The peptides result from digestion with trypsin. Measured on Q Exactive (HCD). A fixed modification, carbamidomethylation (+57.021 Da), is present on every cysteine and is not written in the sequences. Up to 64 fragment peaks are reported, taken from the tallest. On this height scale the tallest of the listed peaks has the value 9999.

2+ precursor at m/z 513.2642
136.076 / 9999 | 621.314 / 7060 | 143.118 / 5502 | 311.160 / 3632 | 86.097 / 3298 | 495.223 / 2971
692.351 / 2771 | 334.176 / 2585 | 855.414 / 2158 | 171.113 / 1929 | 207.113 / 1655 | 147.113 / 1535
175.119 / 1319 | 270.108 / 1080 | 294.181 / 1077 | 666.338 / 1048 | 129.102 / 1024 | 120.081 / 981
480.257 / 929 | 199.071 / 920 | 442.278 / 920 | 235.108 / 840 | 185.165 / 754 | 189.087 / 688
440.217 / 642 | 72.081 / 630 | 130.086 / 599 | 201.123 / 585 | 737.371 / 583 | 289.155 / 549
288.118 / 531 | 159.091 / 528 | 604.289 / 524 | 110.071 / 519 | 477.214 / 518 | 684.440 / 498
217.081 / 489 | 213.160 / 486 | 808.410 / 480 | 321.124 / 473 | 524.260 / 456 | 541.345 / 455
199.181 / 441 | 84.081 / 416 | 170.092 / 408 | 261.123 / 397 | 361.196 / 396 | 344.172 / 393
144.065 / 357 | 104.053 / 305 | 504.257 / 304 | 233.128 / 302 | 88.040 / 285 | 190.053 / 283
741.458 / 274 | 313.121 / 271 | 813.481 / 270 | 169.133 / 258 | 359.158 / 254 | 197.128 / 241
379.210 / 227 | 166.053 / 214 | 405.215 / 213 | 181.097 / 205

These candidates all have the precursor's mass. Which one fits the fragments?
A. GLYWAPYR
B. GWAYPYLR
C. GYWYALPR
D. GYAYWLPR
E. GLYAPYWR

Choose E, GLYAPYWR. Counting the matched b and y ions gives 5 for A, 1 for B, 1 for C, 1 for D and 10 for E.

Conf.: 99%
Fragment matches: 86.097 = imm. L/I; 136.076 = imm. Y; 143.118 = a2; 159.091 = imm. W; 171.113 = b2; 175.119 = y1; 207.113 = int YA-CO; 233.128 = int PY-CO; 235.108 = int YA; 261.123 = int PY; 311.160 = y4^2; 334.176 = b3; 344.172 = y2-NH3; 361.196 = y2; 405.215 = b4; 495.223 = int YAPY; 504.257 = p-H2O^2; 524.260 = y3; 604.289 = y4-NH3; 621.314 = y4; 692.351 = y5; 855.414 = y6